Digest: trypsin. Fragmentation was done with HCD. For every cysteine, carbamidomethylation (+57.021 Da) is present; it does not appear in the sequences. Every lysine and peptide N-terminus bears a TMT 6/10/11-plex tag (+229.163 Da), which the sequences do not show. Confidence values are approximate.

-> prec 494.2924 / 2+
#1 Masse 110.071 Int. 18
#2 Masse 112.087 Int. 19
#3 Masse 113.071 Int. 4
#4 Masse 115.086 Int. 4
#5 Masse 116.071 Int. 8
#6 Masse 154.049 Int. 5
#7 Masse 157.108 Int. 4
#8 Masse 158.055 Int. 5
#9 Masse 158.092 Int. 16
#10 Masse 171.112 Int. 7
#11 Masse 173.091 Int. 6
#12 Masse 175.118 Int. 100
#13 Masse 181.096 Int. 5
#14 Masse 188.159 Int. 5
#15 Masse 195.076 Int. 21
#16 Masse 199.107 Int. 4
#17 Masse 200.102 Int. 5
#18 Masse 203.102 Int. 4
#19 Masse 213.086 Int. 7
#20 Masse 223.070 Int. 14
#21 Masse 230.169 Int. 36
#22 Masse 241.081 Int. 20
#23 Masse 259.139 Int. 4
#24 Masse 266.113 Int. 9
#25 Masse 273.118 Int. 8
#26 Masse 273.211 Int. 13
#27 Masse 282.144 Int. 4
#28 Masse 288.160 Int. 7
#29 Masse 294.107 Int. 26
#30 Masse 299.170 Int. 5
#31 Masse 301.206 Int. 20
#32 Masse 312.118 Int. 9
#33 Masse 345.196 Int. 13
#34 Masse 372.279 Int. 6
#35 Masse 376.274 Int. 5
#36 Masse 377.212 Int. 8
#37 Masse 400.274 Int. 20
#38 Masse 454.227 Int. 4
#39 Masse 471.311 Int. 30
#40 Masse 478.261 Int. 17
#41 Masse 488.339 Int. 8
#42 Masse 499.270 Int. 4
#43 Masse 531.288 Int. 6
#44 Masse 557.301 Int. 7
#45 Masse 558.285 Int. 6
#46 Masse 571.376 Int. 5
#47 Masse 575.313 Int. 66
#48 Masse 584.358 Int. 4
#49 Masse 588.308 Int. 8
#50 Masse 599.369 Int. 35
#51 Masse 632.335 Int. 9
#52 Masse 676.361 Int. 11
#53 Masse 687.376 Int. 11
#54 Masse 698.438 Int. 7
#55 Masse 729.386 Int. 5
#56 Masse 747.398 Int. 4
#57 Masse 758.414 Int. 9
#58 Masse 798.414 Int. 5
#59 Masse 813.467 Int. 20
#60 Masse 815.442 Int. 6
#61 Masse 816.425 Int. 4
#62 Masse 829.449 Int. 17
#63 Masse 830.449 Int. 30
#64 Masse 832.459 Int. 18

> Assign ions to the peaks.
{"175.118": "y1", "230.169": "intact tag", "599.369": "b4", "471.311": "b3", "813.467": "b6", "400.274": "b2", "301.206": "b1", "112.087": "Imm-R-NH3", "158.092": "y1-NH3", "273.211": "a1", "687.376": "y6", "273.118": "y2-NH3", "588.308": "y5", "698.438": "b5", "372.279": "a2", "571.376": "a4", "299.170": "int VAQ", "157.108": "y1-H2O", "259.139": "y4++"}

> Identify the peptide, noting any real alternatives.
#1 AVAQVDR, probability 0.99

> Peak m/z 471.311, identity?
The signal at m/z 471.311 is annotated b3: the first 3 residues (AVA), charge 1+.

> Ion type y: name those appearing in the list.
y1, y4, y5 and y6.

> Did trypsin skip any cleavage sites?
Zero.